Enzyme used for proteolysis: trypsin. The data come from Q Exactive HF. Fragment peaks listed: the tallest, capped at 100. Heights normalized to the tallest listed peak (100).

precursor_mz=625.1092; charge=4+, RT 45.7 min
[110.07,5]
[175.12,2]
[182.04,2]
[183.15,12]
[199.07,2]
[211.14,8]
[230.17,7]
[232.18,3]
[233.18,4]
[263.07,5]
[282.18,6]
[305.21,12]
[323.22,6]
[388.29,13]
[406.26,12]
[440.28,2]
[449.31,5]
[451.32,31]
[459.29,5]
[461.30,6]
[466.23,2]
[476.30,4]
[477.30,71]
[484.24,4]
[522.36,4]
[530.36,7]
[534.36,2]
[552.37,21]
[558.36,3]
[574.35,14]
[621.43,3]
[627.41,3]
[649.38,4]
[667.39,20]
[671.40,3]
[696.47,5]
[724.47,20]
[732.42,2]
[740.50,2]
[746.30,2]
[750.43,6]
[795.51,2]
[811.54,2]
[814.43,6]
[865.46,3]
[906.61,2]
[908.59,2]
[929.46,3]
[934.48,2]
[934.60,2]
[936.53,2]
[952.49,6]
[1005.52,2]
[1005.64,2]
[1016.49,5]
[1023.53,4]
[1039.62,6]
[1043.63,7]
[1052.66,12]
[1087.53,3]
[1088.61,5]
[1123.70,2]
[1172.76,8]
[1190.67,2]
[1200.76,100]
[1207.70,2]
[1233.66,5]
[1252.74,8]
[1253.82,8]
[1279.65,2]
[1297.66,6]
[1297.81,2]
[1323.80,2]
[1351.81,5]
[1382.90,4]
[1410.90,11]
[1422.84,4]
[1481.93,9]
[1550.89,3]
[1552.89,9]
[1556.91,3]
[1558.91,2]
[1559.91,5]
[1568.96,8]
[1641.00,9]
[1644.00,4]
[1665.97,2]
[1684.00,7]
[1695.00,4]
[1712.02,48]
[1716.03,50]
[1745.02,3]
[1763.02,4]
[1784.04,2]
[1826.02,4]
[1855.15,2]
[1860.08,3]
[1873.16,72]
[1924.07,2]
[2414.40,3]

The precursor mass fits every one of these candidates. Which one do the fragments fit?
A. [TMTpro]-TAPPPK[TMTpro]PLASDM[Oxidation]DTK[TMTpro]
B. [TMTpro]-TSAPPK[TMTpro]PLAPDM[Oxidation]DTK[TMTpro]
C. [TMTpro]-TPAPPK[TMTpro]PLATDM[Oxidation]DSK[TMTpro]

A, sequence [TMTpro]-TAPPPK[TMTpro]PLASDM[Oxidation]DTK[TMTpro]. For the b and y ions, the match counts are 19 for A, 8 for B and 12 for C.

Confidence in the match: 0.99
Fragment matches: {"451.32": "y1", "552.37": "y2", "667.39": "y3", "814.43": "y4", "929.46": "y5", "1016.49": "y6", "1087.53": "y7", "1297.66": "y9", "1924.07": "y12", "406.26": "b1", "477.30": "b2", "574.35": "b3", "671.40": "b4", "1200.76": "b6", "1297.81": "b7", "1410.90": "b8", "1481.93": "b9", "1568.96": "b10", "1684.00": "b11", "534.36": "y2-H2O", "649.38": "y3-H2O", "750.43": "y4-CH4SO", "865.46": "y5-CH4SO", "952.49": "y6-CH4SO", "1023.53": "y7-CH4SO", "1233.66": "y9-CH4SO", "1279.65": "y9-H2O", "1763.02": "y11-CH4SO", "1860.08": "y12-CH4SO", "459.29": "b2-H2O", "1665.97": "b11-H2O", "449.31": "a2", "1172.76": "a6", "1382.90": "a8", "183.15": "int(PL-CO)", "211.14": "int(PL)", "263.07": "int(DM[Oxidation])", "282.18": "int(PLA)", "484.24": "int(PLASD)", "530.36": "int(PK[TMTpro])", "627.41": "int(PPK[TMTpro])", "724.47": "int(PPPK[TMTpro])", "740.50": "int(PK[TMTpro]PL)", "811.54": "int(PK[TMTpro]PLA)", "908.59": "int(PPK[TMTpro]PLA)", "934.60": "int(PPPK[TMTpro]PL)", "305.21": "tag ion"}